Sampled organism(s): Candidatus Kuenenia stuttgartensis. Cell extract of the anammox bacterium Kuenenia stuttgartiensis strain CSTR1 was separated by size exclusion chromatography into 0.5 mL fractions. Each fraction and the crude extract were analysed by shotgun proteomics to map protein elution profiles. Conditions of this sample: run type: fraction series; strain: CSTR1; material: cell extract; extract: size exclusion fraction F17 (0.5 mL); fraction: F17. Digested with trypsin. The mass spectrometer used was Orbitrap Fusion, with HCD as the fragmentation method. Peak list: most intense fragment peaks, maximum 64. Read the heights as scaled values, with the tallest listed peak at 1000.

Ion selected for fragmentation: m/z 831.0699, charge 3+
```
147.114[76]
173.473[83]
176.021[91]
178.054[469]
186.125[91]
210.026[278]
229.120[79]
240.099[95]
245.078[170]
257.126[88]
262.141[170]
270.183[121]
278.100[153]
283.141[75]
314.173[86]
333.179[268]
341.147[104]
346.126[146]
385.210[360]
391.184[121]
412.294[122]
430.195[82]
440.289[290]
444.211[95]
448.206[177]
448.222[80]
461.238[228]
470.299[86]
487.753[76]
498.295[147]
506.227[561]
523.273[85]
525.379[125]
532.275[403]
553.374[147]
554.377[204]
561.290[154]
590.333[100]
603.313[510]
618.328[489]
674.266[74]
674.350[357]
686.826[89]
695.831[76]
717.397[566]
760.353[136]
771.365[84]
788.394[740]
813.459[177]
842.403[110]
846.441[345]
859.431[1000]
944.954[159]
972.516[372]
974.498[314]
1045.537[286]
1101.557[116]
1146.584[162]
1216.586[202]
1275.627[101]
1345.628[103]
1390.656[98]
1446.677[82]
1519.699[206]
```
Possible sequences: {"[Carbamidomethyl]-KFDGIVEQATEDELANAAAQADK": "likely", "K[Carbamidomethyl]FDGIVEQATEDELANAAAQADK": "long shot"}
Source protein: Threonine synthase (KsCSTR_15440, Q1Q1K9); Taxon: Kuenenia stuttgartiensis; Precursor neutral mass: 2490.188 Da
Marked peaks for the leading candidate: 147.114 y1+ | 186.125 b1+ | 229.120 VE internal | 245.078 ED internal | 257.126 ANA internal | 262.141 y2+ | 270.183 GIV internal | 314.173 ELA internal | 333.179 y3+ | 346.126 TED internal | 385.210 DGIV internal | 430.195 EQAT internal | 444.211 y4-NH3+ | 448.222 b3+ | 461.238 y4+ | 487.753 b8++ | 523.273 b9++ | 532.275 y5+ | 590.333 a5+ | 603.313 y6+ | 618.328 b5+ | 674.350 y7+ | 686.826 b12-H2O++ | 695.831 b12++ | 717.397 b6+ | 760.353 b13++ | 771.365 y8-NH3+ | 788.394 y8+ | 842.403 y9-NH3+ | 846.441 b7+ | 859.431 y9+ | 944.954 b17++ | 972.516 y10+ | 974.498 b8+ | 1045.537 b9+ | 1101.557 y11+ | 1146.584 b10+ | 1216.586 y12+ | 1275.627 b11+ | 1345.628 y13+ | 1390.656 b12+ | 1446.677 y14+ | 1519.699 b13+